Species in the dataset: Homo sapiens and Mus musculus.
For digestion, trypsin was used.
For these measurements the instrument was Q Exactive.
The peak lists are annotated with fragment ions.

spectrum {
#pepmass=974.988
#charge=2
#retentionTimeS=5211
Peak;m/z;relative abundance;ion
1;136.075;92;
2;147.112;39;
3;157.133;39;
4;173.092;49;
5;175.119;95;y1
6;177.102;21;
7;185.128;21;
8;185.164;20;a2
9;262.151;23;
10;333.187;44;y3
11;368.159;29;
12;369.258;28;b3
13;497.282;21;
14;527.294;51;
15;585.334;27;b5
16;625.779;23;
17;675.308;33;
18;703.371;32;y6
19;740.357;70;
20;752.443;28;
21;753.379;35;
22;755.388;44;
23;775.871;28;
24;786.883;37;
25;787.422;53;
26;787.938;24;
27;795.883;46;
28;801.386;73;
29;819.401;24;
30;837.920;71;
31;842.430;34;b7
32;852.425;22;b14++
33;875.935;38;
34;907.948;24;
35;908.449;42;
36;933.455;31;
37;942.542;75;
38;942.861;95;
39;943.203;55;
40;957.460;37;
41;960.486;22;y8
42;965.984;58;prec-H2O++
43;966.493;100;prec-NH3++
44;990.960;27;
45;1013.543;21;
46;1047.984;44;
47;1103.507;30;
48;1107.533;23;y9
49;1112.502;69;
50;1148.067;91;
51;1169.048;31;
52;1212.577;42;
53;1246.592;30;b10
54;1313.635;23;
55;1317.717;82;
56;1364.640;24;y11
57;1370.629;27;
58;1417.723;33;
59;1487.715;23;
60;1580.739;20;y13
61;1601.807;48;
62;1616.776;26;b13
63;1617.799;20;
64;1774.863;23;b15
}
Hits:
1. IVRSEQEFQEQLESAR, probability 99%
Modifications: none
Elemental formula: C82H133N25O30
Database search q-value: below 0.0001
Organism: Homo sapiens
Neutral mass: 1947.961 Da
Residues whose order the peaks leave open: I1-R3, S4-E5, Q6-E7, Q9-E10, Q11-E13